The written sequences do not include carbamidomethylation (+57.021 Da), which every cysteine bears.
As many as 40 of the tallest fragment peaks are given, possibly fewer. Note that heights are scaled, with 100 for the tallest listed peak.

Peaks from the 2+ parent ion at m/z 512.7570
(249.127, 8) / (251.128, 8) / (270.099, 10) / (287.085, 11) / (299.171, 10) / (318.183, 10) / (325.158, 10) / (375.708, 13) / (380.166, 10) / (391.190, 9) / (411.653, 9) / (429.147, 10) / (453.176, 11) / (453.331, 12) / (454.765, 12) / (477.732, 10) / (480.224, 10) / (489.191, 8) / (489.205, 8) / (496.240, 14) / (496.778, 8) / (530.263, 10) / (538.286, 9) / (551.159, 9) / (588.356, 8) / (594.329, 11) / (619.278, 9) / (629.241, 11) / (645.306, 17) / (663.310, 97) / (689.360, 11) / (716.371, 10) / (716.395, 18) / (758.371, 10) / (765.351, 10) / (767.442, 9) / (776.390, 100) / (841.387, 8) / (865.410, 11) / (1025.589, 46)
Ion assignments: {"391.190": "y3", "663.310": "y6", "776.390": "y7", "249.127": "b2", "645.306": "y6-H2O", "758.371": "y7-H2O", "530.263": "b5-NH3", "299.171": "int. LGQ", "318.183": "int. FLG"}
Interpretation: TFLGQSTDR
Reliability: 90%
Modifications: none
Molecular formula: C43H69N13O16
Intensity explained: 43%
Cleavages seen: 3 of 8
Order not fixed by the main ion series: T1-F2, G4-S6, T7-R9

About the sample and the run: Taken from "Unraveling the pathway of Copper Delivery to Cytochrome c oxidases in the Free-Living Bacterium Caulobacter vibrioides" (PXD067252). Sample species: Caulobacter vibrioides NA1000. Recorded for this sample: strain: NA1000; material: whole cells. The enzyme used for digestion was trypsin. Data acquired on timsTOF Pro.